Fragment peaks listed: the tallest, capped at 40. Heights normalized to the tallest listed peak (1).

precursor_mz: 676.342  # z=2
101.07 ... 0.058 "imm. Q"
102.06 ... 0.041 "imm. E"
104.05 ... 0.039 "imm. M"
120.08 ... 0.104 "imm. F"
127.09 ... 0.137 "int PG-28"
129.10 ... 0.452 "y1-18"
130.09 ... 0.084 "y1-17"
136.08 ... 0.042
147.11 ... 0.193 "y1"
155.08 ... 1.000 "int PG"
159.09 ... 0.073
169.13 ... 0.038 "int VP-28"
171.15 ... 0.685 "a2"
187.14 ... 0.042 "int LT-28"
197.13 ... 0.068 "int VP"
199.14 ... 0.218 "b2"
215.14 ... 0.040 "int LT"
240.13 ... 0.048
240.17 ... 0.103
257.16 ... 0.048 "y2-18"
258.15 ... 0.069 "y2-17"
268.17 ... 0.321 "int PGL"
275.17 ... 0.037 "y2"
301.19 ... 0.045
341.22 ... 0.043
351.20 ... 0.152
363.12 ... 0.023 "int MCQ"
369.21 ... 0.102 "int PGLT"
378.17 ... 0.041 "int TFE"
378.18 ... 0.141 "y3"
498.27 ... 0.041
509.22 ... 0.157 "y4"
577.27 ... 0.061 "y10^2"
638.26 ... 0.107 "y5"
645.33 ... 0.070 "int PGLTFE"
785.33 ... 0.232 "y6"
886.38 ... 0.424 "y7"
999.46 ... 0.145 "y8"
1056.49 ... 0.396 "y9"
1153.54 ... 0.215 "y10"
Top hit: VVPGLTFEMCQK (0.99)
Mods: none
Calculated mass: 1350.6676 Da
Backbone bonds with an ion: 10 of 11

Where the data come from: The digesting enzyme was trypsin. Spectra from Q Exactive.